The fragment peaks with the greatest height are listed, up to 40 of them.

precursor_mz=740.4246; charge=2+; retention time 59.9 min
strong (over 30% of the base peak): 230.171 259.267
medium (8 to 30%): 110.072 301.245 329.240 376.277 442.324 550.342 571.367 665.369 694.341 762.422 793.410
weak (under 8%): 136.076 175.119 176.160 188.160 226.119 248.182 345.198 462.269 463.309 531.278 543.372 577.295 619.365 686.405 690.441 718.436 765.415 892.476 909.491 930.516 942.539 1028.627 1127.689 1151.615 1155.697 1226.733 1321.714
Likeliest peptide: [TMT6plex]-VIEFPN[Deamidated]SSK[TMT6plex]
How sure: confident
Competing matches: n/a
Chemical formula: C62[13C]8H112N12[15N]2O20 | Monoisotopic mass: 1478.8386 Da | Precursor error: -2.7 ppm | Bond coverage: 8 of 8 | Protein match: Inosine-5'-monophosphate dehydrogenase (guaB, P21879) | Protein's organism: Bacillus subtilis | Neutral mass: 1478.835 Da | Order taken from the database: none
Fragment assignments: 376.28 is y1+; 463.31 is y2+; 550.34 is y3+; 665.37 is y4+; 762.42 is y5+; 909.49 is y6+; 1151.62 is y8+; 329.24 is b1+; 442.32 is b2+; 571.37 is b3+; 718.44 is b4+; 930.52 is b6+; 301.25 is a1+; 543.37 is a3+; 690.44 is a4+; 230.17 is cleaved tag

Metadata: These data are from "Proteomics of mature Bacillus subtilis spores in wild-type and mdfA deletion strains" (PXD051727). The sample is from Bacillus subtilis PY79. The protein sample was treated with trypsin for digestion. Instrument used: Orbitrap Fusion.